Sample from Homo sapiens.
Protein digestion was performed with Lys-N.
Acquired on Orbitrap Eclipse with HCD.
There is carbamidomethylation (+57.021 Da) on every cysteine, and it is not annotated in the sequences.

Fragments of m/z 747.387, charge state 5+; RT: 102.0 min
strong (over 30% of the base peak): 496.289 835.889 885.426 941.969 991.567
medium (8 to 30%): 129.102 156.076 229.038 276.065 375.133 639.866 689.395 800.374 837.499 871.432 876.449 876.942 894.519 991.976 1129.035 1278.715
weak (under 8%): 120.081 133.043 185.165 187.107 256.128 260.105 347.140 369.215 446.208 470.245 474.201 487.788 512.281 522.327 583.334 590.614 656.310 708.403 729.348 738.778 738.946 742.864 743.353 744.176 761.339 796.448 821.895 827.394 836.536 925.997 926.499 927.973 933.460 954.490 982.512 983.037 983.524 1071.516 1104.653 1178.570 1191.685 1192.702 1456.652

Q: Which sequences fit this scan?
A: KNAPTPQEFREGEDAVIVCDVVSSLPPTIIWKH
Estimated probability: 0.99

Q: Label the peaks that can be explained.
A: [(120.081, "immonium F"), (133.043, "immonium C(cam)"), (156.076, "y(1)"), (187.107, "VS internal"), (260.105, "VC internal"), (276.065, "CD internal"), (375.133, "VCD internal"), (470.245, "y(3)"), (474.201, "VCDV internal"), (496.289, "y(8) 2+"), (512.281, "b(5)"), (522.327, "PPTII internal"), (583.334, "y(4)"), (590.614, "b(16) 3+"), (639.866, "y(11) 2+"), (689.395, "y(12) 2+"), (708.403, "PPTIIW internal"), (742.864, "b(13) 2+"), (796.448, "y(14) 2+"), (800.374, "b(14) 2+"), (835.889, "b(15) 2+"), (876.449, "y(15) 2+"), (885.426, "b(16) 2+"), (894.519, "y(7)"), (925.997, "y(16) 2+"), (926.499, "y(16) 2+ isotope"), (933.460, "b(17)-NH3 2+"), (941.969, "b(17) 2+"), (982.512, "b(18)-H2O 2+"), (991.567, "y(8)"), (1071.516, "b(19) 2+"), (1104.653, "y(9)"), (1129.035, "b(20) 2+"), (1178.570, "b(21) 2+"), (1191.685, "y(10)"), (1278.715, "y(11)")]